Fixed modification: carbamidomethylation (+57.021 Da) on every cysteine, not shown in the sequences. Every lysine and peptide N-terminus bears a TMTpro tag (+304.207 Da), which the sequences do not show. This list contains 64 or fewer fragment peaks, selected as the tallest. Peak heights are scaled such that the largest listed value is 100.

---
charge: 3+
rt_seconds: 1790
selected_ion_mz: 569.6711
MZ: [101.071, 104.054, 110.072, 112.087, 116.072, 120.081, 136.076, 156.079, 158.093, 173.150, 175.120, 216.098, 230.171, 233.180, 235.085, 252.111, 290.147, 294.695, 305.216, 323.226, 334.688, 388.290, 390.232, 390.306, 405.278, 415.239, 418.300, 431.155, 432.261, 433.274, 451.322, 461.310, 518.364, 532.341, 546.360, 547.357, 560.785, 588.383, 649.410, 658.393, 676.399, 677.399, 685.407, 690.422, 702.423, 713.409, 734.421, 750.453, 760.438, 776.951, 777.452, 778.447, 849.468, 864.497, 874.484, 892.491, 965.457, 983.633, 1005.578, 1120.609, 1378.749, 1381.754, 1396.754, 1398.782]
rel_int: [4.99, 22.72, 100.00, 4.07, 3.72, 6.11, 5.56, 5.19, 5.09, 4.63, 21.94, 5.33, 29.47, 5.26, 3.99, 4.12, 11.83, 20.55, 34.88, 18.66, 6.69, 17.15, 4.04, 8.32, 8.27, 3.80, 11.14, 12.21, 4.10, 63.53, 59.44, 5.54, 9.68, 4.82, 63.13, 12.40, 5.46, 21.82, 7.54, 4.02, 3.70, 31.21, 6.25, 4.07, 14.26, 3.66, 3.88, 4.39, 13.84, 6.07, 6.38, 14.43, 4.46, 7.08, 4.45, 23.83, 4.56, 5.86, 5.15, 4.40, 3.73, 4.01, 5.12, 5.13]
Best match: QLMTNLNHK, very strong, 99%
PTMs: only the fixed ones | Monoisotopic mass: 1705.9795 Da | Matched intensity: 65% | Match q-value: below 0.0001 | Protein match: RILP-like protein 1 (Rilpl1, Q9JJC6) | Protein positions: 132-140 | Organism: Mus musculus | Measured neutral mass: 1705.991 Da
Explained peaks:
immonium Q 101.071
immonium M 104.054
immonium H 110.072
int TN 216.098
int NH 252.111
y2 2+ 294.695
intact tag 305.216
a1 405.278
b1 433.274
y1 451.322
a2 518.364
b2 546.360
y2 588.383
a3 649.410
b3 677.399
y3 702.423
a4 750.453
b4-H2O 760.438
b4 778.447
a5 864.497
b5-H2O 874.484
b5 892.491
b6 1005.578

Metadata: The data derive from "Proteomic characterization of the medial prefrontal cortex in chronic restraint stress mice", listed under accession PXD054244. Taxon: Mus musculus. Recorded for this sample: material: medial prefrontal cortex. Digestion was done with trypsin. These spectra were measured on Orbitrap Fusion Lumos.